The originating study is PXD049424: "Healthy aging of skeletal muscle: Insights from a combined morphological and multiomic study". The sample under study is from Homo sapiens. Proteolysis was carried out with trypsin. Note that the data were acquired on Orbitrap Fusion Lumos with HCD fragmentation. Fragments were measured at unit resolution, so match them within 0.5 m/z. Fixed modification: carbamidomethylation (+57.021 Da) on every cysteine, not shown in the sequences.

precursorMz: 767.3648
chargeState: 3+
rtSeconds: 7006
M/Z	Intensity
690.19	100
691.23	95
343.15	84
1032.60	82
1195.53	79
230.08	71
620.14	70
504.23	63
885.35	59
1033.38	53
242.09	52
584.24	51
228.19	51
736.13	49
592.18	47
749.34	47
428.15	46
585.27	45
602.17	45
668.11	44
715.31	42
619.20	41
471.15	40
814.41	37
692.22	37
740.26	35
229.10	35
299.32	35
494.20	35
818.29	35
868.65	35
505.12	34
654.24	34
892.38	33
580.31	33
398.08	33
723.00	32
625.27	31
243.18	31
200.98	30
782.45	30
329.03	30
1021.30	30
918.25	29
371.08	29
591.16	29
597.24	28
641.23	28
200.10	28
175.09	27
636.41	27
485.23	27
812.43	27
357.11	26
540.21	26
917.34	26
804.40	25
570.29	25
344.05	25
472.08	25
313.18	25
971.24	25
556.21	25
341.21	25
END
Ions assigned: y1 175.09 | b2 230.08 | b3 343.15 | b6²⁺ 357.11 | b4 471.15 | y4 504.23 | a5 556.21 | b5 584.24 | y5 619.20 | y11-H2O²⁺ 636.41 | y6 690.19 | b13-H2O²⁺ 740.26 | b13²⁺ 749.34 | b7 812.43 | y8 917.34
Sequence: NDLQLQ[Deamidated]VQAEQDNLADAEER (speculative); alternatively NDLQLQVQAEQDNLADAEER selected as M+1 (speculative); alternatively NDLQ[Deamidated]LQVQAEQDNLADAEER (speculative)
Measured neutral mass: 2299.073 Da